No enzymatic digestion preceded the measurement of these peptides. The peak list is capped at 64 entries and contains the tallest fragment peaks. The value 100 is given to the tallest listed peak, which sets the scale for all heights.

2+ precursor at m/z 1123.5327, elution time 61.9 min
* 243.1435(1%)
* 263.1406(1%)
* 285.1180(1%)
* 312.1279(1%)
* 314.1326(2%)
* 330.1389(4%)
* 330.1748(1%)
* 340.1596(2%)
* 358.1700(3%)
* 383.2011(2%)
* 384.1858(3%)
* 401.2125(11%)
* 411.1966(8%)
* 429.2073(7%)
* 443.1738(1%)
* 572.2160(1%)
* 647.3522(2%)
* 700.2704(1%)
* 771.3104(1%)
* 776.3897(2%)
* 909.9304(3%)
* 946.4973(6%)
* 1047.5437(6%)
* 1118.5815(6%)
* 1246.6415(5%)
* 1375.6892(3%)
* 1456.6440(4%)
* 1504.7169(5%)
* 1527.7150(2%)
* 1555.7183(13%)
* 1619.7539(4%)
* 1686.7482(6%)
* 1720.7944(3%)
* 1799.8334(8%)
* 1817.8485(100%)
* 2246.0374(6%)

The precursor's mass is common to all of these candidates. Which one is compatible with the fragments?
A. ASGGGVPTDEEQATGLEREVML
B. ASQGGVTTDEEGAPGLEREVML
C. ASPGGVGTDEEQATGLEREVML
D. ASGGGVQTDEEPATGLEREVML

A, namely ASGGGVPTDEEQATGLEREVML. The b and y ion matches total 14 for A, 4 for B, 11 for C and 9 for D.

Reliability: 0.99
Marked peaks:
y2 263.1406
b5-H2O 312.1279
int PTD 314.1326
b5 330.1389
int QATG 358.1700
a6 401.2125
b6-H2O 411.1966
b6 429.2073
int PTDE 443.1738
int PTDEE 572.2160
y5 647.3522
int PTDEEQ 700.2704
y6 776.3897
y8 946.4973
y9 1047.5437
y10 1118.5815
y11 1246.6415
y12 1375.6892
y13 1504.7169
y14 1619.7539
y15 1720.7944
y16-H2O 1799.8334
y16 1817.8485
prec 2246.0374